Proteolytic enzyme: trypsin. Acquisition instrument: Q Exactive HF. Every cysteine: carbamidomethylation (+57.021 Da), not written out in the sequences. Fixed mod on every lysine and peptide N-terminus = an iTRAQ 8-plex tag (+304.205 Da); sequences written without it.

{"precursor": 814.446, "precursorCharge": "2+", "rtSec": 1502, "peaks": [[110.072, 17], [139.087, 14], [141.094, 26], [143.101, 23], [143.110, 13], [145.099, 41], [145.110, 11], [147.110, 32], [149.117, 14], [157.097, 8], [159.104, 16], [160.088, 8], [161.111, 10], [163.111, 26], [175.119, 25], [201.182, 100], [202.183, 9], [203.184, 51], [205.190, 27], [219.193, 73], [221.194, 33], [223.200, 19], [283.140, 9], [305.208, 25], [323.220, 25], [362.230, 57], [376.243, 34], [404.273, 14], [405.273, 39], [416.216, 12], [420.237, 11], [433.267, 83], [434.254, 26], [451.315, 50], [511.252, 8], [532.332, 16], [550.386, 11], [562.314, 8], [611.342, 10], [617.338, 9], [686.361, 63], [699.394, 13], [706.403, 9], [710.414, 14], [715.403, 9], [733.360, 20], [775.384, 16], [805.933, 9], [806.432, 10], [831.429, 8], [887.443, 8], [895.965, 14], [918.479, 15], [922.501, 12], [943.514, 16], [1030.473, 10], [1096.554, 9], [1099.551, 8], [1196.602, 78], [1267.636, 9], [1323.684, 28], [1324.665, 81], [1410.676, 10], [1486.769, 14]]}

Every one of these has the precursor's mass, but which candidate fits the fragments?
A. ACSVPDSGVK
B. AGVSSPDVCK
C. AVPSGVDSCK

Answer: B, AGVSSPDVCK. Series b and y, matched ions: 3 for A, 10 for B and 3 for C.

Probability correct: 99%
Marked peaks:
b2	433.27
y1	451.32
a2	405.27
b1	376.24
tag ion	305.21
b3	532.33
b7	918.48
y3	710.41
y5	922.50
y2	611.34
parent-NH3^2+ 13C	806.43
b5	706.40
parent-NH3^2+	805.93
y7	1096.55